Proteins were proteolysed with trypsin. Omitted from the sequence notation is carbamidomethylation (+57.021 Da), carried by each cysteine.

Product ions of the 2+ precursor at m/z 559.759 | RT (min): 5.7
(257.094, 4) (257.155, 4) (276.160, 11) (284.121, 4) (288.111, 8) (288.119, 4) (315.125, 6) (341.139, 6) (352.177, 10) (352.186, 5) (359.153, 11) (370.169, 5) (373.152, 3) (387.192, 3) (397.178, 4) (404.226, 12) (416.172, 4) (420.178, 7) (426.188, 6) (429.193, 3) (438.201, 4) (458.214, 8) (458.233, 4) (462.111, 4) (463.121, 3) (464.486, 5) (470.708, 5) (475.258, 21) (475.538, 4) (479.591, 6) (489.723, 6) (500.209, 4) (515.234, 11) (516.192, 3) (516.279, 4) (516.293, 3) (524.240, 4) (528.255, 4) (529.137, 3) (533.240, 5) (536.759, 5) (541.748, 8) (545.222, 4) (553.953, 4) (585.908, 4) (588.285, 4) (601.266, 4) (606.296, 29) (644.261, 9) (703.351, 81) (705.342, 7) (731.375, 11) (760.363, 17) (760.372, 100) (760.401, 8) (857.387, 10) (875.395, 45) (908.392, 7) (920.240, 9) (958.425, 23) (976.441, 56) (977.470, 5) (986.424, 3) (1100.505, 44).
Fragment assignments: 276.160 (y2+), 341.139 (b4-H2O+), 352.177 (y6++), 359.153 (b4+), 387.192 (y3-NH3+), 404.226 (y3+), 416.172 (b5+), 429.193 (y8-H2O++), 438.201 (y8++), 458.233 (y4-NH3+), 475.258 (y4+), 515.234 (y10-H2O++), 524.240 (y10++), 588.285 (y5-H2O+), 606.296 (y5+), 644.261 (b7+), 703.351 (y6+), 760.372 (y7+), 857.387 (y8-H2O+), 875.395 (y8+), 958.425 (y9-H2O+), 976.441 (y9+)
Top hit: AATDGPMAQTR
Estimated confidence: 0.99
Alternative assignments: none in contention
Modified residues: none
Molecular formula: C44H75N15O17S
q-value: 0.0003
Cleavage: one end was not made by the enzyme
Order taken from the database: T10-R11